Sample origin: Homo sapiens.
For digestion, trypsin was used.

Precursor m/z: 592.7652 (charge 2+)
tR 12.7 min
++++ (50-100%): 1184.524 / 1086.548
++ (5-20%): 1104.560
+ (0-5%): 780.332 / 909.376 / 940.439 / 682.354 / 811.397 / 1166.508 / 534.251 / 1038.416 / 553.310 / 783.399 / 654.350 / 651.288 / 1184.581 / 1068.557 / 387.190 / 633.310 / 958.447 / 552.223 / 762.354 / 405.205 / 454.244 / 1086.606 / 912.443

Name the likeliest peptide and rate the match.
RVS(ph)EVEEEK
Match probability: 99%
Not ruled out: none in contention

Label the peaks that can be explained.
- y3, 405.205
- y4, 534.251
- y5, 633.310
- y6, 762.354
- b4, 552.223
- b5, 651.288
- b6, 780.332
- b7, 909.376
- b8, 1038.416
- y3-H2O, 387.190
- b4-H3PO4, 454.244
- b5-H3PO4, 553.310
- b6-H3PO4, 682.354
- b7-H3PO4, 811.397
- b8-H3PO4, 940.439
- precursor, 1184.524

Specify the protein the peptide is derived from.
U4/U6.U5 tri-snRNP-associated protein 1 (SART1, O43290), residues 446 to 454.

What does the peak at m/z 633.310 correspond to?
You are looking at y5 at m/z 633.310, which corresponds to the last 5 residues (VEEEK), charge 1+.

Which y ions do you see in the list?
y3, y4, y5 and y6.

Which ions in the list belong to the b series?
b4, b5, b6, b7 and b8.